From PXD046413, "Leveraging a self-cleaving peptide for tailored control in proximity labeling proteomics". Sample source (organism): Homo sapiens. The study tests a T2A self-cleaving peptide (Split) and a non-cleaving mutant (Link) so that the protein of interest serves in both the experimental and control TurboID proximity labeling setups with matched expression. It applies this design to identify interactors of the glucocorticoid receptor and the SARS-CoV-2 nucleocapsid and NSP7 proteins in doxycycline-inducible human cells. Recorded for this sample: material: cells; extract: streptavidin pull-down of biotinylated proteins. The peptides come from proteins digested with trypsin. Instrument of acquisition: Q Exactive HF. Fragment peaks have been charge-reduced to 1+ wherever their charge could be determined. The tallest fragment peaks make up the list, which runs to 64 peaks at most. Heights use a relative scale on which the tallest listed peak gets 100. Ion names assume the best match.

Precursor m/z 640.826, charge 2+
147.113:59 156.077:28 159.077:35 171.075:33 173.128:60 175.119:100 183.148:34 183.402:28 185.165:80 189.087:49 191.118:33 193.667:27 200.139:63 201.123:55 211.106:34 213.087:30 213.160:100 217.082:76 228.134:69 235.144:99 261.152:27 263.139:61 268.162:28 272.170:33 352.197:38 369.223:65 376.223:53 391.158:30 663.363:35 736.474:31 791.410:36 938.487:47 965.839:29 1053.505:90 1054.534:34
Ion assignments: 175.12 is y(1) +R, 272.17 is y(2) +P, 369.22 is y(3) +P, 663.36 is y(5) +FF, 791.41 is y(6) +Q, 938.49 is y(7) +F, 1053.51 is y(8) +D, 228.13 is b(2) +VQ, 352.20 is y(3)-NH3, 211.11 is b(2)-NH3, 200.14 is a(2), 391.16 is internal QDF
Sequence: VQDFQFFPPR
Match confidence: 99%
Formula: C62H85N15O15; Intensity explained: 37%; Backbone bonds with an ion: 7 of 9; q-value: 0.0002; Precursor neutral mass: 1279.637 Da; Specificity: one end was not made by the enzyme; Residues the ladder does not order: V1-Q2